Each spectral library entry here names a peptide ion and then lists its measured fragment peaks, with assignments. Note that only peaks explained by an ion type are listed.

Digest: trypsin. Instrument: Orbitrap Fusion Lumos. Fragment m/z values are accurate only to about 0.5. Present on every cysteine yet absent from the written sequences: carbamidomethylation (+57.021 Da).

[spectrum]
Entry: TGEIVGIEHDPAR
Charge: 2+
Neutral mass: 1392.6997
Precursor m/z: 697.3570
peak_mz    Rel. Int.  label
159.15     439        b2
175.26     322        y1
270.24     255        b3-H2O
288.25     2976       b3
343.35     3442       y3
373.35     765        a4
383.31     259        b4-H2O
401.32     1582       b4
447.95     984        y8++
458.30     614        y4
472.33     363        a5
482.31     273        b5-H2O
497.48     1534       y9++
500.35     536        b5
539.29     404        b6-H2O
554.10     1005       y10++
557.42     478        b6
595.39     1415       y5
618.37     268        y11++
670.40     355        b7
706.34     261        y6-H2O
724.42     2580       y6
837.49     1422       y7
877.52     422        y8-NH3
894.49     9999       y8
936.54     377        b9
975.54     307        y9-H2O
993.56     6552       y9
1051.52    1738       b10
1106.66    1277       y10
1235.68    258        y11
Certainty: 0.99

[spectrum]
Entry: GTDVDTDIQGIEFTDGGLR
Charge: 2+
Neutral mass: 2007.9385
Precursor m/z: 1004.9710
peak_mz    Rel. Int.  label
175.28     312        y1
256.26     961        b3-H2O
274.24     1135       b3
327.30     312        y3-H2O
345.28     825        y3
373.31     496        b4
385.31     349        y4-NH3
402.39     3142       y4
470.31     503        b5-H2O
488.35     548        b5
500.37     343        y5-NH3
517.35     662        y5
571.36     449        b6-H2O
589.38     456        b6
600.37     303        y6-H2O
618.44     994        y6
686.37     870        b7-H2O
704.38     748        b7
765.51     2282       y7
799.47     668        b8-H2O
817.48     648        b8
868.53     335        y16++
876.55     676        y8-H2O
894.52     4389       y8
927.54     300        b9-H2O
984.65     536        b10-H2O
1007.62    1523       y9
1046.63    484        y10-H2O
1064.62    9999       y10
1175.65    3964       y11-NH3
1192.65    8139       y11
1287.68    324        y12-H2O
1305.72    4599       y12
1402.74    503        y13-H2O
1420.78    3669       y13
1503.82    417        y14-H2O
1521.79    3408       y14
1618.79    899        y15-H2O
1636.80    4760       y15
1735.85    402        y16
Certainty: 0.90